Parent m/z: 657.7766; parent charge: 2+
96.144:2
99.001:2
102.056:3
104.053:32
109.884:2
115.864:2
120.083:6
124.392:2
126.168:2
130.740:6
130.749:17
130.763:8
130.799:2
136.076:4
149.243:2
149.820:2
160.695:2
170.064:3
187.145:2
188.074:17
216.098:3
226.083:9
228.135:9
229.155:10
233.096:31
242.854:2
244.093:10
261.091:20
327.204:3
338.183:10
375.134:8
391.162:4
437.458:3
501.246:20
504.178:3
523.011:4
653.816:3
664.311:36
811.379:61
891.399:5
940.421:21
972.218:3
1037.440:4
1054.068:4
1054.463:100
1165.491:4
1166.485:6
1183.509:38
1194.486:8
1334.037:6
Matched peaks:
  338.183 y2
  501.246 y3
  664.311 y4
  811.379 y5
  940.421 y6
  1054.463 y7
  1183.509 y8
  261.091 b2
  375.134 b3
  504.178 b4
  1037.440 y7-NH3
  1165.491 y8-H2O
  1166.485 y8-NH3
  233.096 a2
  216.098 internal EN-CO
  226.083 internal EN-H2O
  244.093 internal EN
  391.162 internal NEF
  102.056 imm(E)
  104.053 imm(M)
  120.083 imm(F)
  136.076 imm(Y)
Proposed sequence: MENEFYYRY (0.99)
Calculated mass: 1313.5387 Da; Precursor error: -0.0 ppm; Share of listed intensity explained: 77%; Protein match: Ammonium transporter Rh type C (RHCG, Q9UBD6); Residues: 52-60; Order taken from the database: R8-Y9

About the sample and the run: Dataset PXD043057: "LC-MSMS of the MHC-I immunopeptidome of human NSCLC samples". Species sampled: Homo sapiens. The sample: material: lung tumor tissue; clinical group: non-small cell lung carcinoma; extract: MHC class I immunoprecipitation (W6/32), eluted peptides. Peptides analyzed as is, no protease digest. Instrument: orbitrap.